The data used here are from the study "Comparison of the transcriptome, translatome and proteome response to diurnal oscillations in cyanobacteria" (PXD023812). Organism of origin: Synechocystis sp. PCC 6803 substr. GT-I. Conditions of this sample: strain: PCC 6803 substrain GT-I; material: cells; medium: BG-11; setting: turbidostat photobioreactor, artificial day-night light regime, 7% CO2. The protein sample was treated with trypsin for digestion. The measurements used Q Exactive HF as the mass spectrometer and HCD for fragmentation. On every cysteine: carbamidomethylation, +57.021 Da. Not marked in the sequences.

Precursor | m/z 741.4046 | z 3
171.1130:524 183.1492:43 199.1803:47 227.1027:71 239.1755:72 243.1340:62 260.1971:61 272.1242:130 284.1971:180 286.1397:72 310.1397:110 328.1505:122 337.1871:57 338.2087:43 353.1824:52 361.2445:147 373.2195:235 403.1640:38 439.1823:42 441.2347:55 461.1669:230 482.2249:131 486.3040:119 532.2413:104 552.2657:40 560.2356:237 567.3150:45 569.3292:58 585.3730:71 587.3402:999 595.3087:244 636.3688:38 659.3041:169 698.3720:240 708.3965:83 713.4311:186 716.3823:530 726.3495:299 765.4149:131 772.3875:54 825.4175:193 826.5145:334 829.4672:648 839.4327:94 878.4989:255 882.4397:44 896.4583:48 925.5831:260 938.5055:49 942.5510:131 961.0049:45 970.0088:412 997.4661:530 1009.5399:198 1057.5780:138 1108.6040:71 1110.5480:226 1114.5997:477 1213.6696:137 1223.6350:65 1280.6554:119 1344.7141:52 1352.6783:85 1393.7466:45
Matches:
1) AVLPPGTEIMVGDLLEPETIK - almost certain
Modified residues: none
Chemical formula: C100H168N22O32S
Mass error: +0.2 ppm
Intensity explained: 62%
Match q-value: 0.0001
Protein: Ycf39 protein (ycf39, P74029)
Protein's organism: Synechocystis sp.
Precursor neutral mass: 2221.192 Da
Explained peaks:
* 587.34 = y5
* 829.47 = y7
* 716.38 = y6
* 171.11 = b2
* 1114.60 = y10
* 970.01 = y18++
* 878.50 = b9
* 595.31 = internal PPGTEI
* 698.37 = y6-H2O
* 1009.54 = b10
* 284.20 = b3
* 361.24 = y3
* 1057.58 = y9
* 1213.67 = y11
* 482.22 = internal PPGTE
* 942.55 = y8
* 765.41 = b8
* 272.12 = internal VGD
* 328.15 = internal PET
* 1280.66 = b13
* 310.14 = internal PET-H2O
* 286.14 = internal GDL
* 227.10 = internal EP
* 1108.60 = b11
* 243.13 = internal EI
* 260.20 = y2
* 569.33 = y5-H2O
* 441.23 = internal PETI
* 353.18 = internal PPGT
* 1344.71 = y12
* 961.00 = y18-H2O++
* 1393.75 = b14
* 636.37 = b7
* 403.16 = internal MVGD